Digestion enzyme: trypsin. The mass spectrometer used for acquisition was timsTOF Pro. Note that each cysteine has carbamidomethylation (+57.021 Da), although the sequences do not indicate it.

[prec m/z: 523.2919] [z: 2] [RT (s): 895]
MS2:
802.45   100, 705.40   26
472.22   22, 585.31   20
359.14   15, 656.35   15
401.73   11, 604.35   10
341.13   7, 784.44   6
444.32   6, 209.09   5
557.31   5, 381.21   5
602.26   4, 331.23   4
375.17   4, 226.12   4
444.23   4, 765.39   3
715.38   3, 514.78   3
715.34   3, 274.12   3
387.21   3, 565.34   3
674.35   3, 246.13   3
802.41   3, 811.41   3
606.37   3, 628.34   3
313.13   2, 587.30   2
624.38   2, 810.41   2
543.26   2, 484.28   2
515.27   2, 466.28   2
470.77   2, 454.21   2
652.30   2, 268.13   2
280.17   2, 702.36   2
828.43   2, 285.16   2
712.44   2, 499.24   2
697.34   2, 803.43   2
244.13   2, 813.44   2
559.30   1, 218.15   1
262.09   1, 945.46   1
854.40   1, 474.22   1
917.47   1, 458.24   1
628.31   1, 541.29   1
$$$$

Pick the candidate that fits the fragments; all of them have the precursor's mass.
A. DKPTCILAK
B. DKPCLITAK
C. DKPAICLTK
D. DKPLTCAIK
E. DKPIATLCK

A (DKPTCILAK). Tally of matched b and y ions: 11 for A, 6 for B, 4 for C, 6 for D and 4 for E.

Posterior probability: 99%
Fragment ions: 218.15 = y2 +AK | 331.23 = y3 +L | 444.32 = y4 +I | 604.35 = y5 +C | 705.40 = y6 +T | 802.45 = y7 +P | 401.73 = y7^2 | 244.13 = b2 +DK | 602.26 = b5 +PTC | 715.34 = b6 +I | 828.43 = b7 +L | 784.44 = y7-H2O | 226.12 = b2-H2O | 697.34 = b6-H2O | 810.41 = b7-H2O | 811.41 = b7-NH3 | 514.78 = parent-NH3^2 | 246.13 = internal-CI-CO | 262.09 = internal-TC | 274.12 = internal-CI | 341.13 = internal-PTC-H2O | 359.14 = internal-PTC | 375.17 = internal-TCI | 387.21 = internal-CIL | 458.24 = internal-CILA | 472.22 = internal-PTCI | 585.31 = internal-PTCIL | 656.35 = internal-PTCILA